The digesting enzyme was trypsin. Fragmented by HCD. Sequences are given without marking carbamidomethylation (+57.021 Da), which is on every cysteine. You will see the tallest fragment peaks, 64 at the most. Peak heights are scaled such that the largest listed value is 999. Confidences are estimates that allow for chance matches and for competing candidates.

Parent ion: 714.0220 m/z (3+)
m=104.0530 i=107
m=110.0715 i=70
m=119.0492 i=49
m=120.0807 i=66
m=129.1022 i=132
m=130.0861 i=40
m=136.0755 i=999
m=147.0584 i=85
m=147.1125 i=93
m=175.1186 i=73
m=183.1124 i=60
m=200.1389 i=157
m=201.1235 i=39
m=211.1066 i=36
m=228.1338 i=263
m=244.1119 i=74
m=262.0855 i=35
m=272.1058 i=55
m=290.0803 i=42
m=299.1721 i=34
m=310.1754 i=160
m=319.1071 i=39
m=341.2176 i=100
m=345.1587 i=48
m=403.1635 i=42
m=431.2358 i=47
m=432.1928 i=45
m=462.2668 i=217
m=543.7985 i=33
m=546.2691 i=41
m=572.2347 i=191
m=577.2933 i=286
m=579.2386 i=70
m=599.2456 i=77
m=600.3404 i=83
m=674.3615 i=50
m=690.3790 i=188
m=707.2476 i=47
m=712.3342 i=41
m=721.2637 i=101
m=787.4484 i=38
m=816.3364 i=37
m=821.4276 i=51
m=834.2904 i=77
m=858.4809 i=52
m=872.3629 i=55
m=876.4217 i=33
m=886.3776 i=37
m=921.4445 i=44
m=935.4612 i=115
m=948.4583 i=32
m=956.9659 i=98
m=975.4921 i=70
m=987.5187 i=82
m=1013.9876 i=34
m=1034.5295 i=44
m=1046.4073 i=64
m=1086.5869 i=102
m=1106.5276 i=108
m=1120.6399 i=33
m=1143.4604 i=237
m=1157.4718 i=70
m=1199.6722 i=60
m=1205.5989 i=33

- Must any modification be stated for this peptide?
  Yes, modified as follows: deamidation on N14.

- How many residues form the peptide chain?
  18 residues long.

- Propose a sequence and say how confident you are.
  LNAYEREVMVNMLN(deam)SLSR
Estimated confidence: 0.99

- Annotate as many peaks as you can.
  y1: 175.1186
y4: 462.2668
y5: 577.2933
y6: 690.3790
y8: 935.4612
y9: 1034.5295
y15(2+): 921.4445
y16(2+): 956.9659
y17(2+): 1013.9876
b2: 228.1338
b3: 299.1721
b7: 876.4217
b8: 975.4921
b9: 1106.5276
b10: 1205.5989
y16-17(2+): 948.4583
b2-17: 211.1066
a2: 200.1389
internal SL-18: 183.1124
internal SL: 201.1235
internal MVN: 345.1587
Imm-M: 104.0530
Imm-Y: 136.0755

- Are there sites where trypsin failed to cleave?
  1 in total, after R6.